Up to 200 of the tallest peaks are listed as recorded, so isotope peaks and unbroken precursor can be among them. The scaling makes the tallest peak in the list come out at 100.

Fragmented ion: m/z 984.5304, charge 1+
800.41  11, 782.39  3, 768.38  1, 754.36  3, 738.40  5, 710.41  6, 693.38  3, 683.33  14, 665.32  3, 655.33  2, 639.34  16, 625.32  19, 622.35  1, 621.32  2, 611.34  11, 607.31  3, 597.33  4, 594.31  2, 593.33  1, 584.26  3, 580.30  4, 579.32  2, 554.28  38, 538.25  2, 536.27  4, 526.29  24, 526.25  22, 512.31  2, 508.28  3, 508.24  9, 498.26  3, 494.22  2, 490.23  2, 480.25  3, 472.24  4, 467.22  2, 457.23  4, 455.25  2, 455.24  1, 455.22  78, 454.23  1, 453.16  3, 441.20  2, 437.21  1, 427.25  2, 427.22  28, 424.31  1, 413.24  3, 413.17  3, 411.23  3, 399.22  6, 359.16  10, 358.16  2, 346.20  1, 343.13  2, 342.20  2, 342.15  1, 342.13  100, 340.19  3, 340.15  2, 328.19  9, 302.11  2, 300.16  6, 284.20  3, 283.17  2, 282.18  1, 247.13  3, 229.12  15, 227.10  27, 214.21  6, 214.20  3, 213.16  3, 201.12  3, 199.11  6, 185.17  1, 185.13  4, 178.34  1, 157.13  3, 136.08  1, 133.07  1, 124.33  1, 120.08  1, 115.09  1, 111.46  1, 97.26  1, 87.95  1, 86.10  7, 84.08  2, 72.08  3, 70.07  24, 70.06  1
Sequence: ALPEDLVEV
Assignment confidence: secure
Other contenders: n/a
Formula: C44H73N9O16; Precursor mass error: +5.7 ppm; Share of listed intensity explained: 25%; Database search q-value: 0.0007; Measured neutral mass: 983.523 Da
Annotation: 70.07 -> P immonium, 72.08 -> V immonium, 86.10 -> L/I immonium, 157.13 -> a2, 185.13 -> b2, 229.12 -> y2-H2O, 247.13 -> y2, 282.18 -> b3, 328.19 -> y3-H2O, 346.20 -> y3, 411.23 -> b4, 498.26 -> a5, 508.24 -> b5-H2O, 526.25 -> b5, 611.34 -> a6, 621.32 -> b6-H2O, 639.34 -> b6, 710.41 -> a7, 738.40 -> b7, 782.39 -> y7-H2O, 800.41 -> y7

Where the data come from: Sample from Homo sapiens. The sample: strain: HAP1; material: cultured cells; extract: HLA class I immunopeptides (W6/32 immunoprecipitation). Note that the peptides were measured with no protease digestion. Spectra from Q Exactive HF, fragmentation method HCD.